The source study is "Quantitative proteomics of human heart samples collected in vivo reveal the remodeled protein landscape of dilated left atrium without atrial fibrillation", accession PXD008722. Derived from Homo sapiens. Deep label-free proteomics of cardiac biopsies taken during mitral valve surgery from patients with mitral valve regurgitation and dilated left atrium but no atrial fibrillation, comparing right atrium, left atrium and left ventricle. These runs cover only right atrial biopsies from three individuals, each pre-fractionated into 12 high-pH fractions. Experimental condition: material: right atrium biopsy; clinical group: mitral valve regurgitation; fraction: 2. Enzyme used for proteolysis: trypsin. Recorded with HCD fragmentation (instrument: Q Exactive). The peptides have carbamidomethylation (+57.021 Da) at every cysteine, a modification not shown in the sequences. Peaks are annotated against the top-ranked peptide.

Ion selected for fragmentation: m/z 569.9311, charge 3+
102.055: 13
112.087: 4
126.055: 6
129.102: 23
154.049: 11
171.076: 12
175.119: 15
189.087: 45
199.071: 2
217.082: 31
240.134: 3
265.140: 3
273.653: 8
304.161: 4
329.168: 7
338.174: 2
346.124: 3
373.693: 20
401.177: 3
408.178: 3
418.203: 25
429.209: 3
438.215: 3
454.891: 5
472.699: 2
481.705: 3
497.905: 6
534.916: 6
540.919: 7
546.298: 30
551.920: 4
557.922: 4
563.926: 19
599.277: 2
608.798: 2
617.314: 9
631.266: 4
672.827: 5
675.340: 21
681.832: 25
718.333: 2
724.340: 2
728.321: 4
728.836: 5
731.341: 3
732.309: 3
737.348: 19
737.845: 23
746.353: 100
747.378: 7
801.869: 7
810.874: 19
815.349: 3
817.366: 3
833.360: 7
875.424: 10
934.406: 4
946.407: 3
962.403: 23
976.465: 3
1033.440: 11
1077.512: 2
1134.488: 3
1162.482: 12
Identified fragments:
102.055  immonium E
112.087  immonium R-NH3
175.119  y1
189.087  a2
199.071  b2-H2O
217.082  b2
265.140  y4-NH3 2+
273.653  y4 2+
304.161  y2
329.168  y5-H2O 2+
338.174  y5 2+
346.124  b3
373.693  y6 2+
401.177  y3-NH3
408.178  b7-H2O 2+
418.203  y3
429.209  y7-H2O 2+
438.215  y7 2+
454.891  y11 3+
472.699  b8-H2O 2+
481.705  b8 2+
497.905  y12 3+
540.919  y13 3+
546.298  y4
563.926  prec-H2O 3+
608.798  y10-NH3 2+
617.314  y10 2+
631.266  b5
672.827  y11-H2O 2+
675.340  y5
681.832  y11 2+
732.309  b6
737.348  y12-H2O 2+
737.845  y12-NH3 2+
746.353  y12 2+
801.869  y13-H2O 2+
810.874  y13 2+
815.349  b7-H2O
833.360  b7
875.424  y7
934.406  a8
962.403  b8
976.465  y8
1033.440  b9
1077.512  y9
1134.488  a10
1162.482  b10
Hits:
1) SEEERTTEAEKNER 99%
Modified residues: none | Chemical formula: C66H110N22O31 | Precursor mass error: +0.4 ppm | Intensity explained: 85% | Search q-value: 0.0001 | Protein's organism: Homo sapiens | Measured neutral mass: 1706.771 Da | Stretches of unproven order: none